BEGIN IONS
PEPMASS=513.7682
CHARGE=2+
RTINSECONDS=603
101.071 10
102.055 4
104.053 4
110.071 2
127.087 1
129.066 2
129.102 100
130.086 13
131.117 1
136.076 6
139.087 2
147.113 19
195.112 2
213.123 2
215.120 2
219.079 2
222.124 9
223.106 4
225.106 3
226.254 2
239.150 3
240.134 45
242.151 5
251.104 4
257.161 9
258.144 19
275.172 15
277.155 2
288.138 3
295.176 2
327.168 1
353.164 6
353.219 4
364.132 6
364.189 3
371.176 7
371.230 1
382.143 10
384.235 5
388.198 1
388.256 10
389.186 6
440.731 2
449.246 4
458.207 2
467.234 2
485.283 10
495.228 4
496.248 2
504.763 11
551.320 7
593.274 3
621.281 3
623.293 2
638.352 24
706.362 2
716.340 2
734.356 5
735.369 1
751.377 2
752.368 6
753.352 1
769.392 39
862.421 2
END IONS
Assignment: EKMSYLQK (confidence 99%)
Formula: C45H75N11O14S | Matched intensity: 83% | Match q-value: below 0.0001
Ions assigned: 147.113 y1+ | 275.172 y2+ | 388.256 y3+ | 551.320 y4+ | 638.352 y5+ | 769.392 y6+ | 449.246 y7++ | 258.144 b2+ | 389.186 b3+ | 752.368 b6+ | 129.102 y1-H2O+ | 130.086 y1-NH3+ | 257.161 y2-H2O+ | 371.230 y3-NH3+ | 751.377 y6-H2O+ | 440.731 y7-NH3++ | 240.134 b2-H2O+ | 371.176 b3-H2O+ | 458.207 b4-H2O+ | 734.356 b6-H2O+ | 862.421 b7-H2O+ | 102.055 a1+ | 504.763 prec-H2O++ | 219.079 internal MS | 223.106 internal SY-CO | 242.151 internal LQ | 251.104 internal SY | 277.155 internal YL | 364.132 internal MSY-H2O | 364.189 internal SYL | 382.143 internal MSY | 495.228 internal MSYL | 101.071 Imm-Q | 104.053 Imm-M | 136.076 Imm-Y

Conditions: Digest: trypsin. For these measurements the instrument was Orbitrap Exploris 480.